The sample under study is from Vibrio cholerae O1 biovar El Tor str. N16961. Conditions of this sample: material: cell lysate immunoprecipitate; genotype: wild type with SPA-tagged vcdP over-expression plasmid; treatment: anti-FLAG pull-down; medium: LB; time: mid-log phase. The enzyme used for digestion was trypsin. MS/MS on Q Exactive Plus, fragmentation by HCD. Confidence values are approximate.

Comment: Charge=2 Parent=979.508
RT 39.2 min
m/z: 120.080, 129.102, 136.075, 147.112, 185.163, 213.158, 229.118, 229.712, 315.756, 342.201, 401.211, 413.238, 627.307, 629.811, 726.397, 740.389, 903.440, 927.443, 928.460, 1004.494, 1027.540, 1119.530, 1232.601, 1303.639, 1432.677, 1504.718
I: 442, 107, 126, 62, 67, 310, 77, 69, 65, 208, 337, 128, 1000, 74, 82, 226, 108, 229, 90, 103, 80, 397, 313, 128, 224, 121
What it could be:
#1 IVELAEALDTYIPEPER (0.98)
PTMs: none | Molecular formula: C88H140N20O30 | Calculated mass: 1957.0044 Da | Matched intensity: 74% | Precursor neutral mass: 1957.001 Da | Stretches of unproven order: I1-V2, L4-A5, P13-E14, P15-R17
Labelled peaks: 136.075 (imm(Y)), 185.163 (a2), 213.158 (b2), 229.118 (VE internal), 342.201 (b3), 401.211 (y3), 413.238 (VELA internal), 627.307 (y5), 726.397 (b7), 740.389 (y6), 903.440 (y7), 1004.494 (y8), 1119.530 (y9), 1232.601 (y10), 1303.639 (y11), 1432.677 (y12)